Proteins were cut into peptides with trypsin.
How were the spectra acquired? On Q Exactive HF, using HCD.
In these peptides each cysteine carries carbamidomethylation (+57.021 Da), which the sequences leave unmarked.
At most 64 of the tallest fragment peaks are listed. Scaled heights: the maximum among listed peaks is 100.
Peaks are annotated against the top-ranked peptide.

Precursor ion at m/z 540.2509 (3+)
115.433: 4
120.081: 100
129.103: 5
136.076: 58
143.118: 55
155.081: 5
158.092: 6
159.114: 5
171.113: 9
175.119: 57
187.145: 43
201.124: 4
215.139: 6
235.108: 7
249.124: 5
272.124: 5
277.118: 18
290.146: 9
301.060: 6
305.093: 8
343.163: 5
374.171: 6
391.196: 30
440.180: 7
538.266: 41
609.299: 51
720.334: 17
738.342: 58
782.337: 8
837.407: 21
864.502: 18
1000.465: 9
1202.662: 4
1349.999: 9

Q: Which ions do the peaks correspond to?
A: F immonium = 120.081, Y immonium = 136.076, a2 = 143.118, y1-NH3 = 158.092, b2 = 171.113, y1 = 175.119, int FT = 249.124, int VGD = 272.124, int FE = 277.118, y2 = 290.146, b4 = 343.163, y3-NH3 = 374.171, y3 = 391.196, int FEY = 440.180, y4 = 538.266, y5 = 609.299, y6-H2O = 720.334, y6 = 738.342, b7 = 782.337, y7 = 837.407, y8 = 1000.465

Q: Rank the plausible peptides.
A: AVGDFEYVEAFTDR
Certainty: very high

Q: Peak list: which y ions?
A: y1, y2, y3, y4, y5, y6, y7 and y8.